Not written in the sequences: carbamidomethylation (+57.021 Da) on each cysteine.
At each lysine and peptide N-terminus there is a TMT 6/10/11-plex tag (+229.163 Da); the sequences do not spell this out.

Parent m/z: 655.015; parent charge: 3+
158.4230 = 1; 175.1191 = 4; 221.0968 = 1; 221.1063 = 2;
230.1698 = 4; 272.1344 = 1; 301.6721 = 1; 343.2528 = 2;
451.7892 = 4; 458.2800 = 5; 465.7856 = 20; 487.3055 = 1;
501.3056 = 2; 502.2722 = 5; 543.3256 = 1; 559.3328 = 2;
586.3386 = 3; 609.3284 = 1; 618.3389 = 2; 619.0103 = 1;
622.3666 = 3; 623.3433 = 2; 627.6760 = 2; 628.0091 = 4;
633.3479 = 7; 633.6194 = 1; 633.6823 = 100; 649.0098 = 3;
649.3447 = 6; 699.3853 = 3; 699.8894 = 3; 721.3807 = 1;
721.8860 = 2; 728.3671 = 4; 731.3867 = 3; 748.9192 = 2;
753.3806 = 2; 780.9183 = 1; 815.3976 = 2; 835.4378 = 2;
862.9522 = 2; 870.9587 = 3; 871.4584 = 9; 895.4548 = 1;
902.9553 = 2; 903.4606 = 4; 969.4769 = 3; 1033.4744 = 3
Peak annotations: 175.1191 is y1; 230.1698 is whole tag; 272.1344 is y2-NH3; 343.2528 is b1; 458.2800 is b2; 465.7856 is b4 2+; 501.3056 is b5 2+; 502.2722 is y4; 609.3284 is b7-H2O 2+; 618.3389 is b7 2+; 633.6823 is prec-CH4SO 3+; 649.0098 is prec-H2O 3+; 649.3447 is prec-NH3 3+; 721.3807 is y11-CH4SO 2+; 728.3671 is y6; 731.3867 is b9 2+; 753.3806 is y11 2+; 780.9183 is b10 2+; 815.3976 is y7; 969.4769 is y9-CH4SO; 1033.4744 is y9
Possible peptides:
1) LDKDAM[+15.9949]SPEVNNR - 99%
Mods: oxidation on M6 | Elemental formula: C76[13C]8H141N21[15N]2O28S | Monoisotopic mass: 1962.0246 Da | Explained intensity: 71% | Bond coverage: 9 of 12 | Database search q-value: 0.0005 | Order taken from the database: K3-D4, P8-E9

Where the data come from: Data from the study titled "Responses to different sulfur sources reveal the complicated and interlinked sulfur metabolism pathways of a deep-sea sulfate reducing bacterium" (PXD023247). Sample origin: Oceanidesulfovibrio marinus. Recorded for this sample: run type: fraction series; strain: CS1; material: cells. The sample was digested using trypsin. MS instrument: Q Exactive Plus | fragmentation: HCD.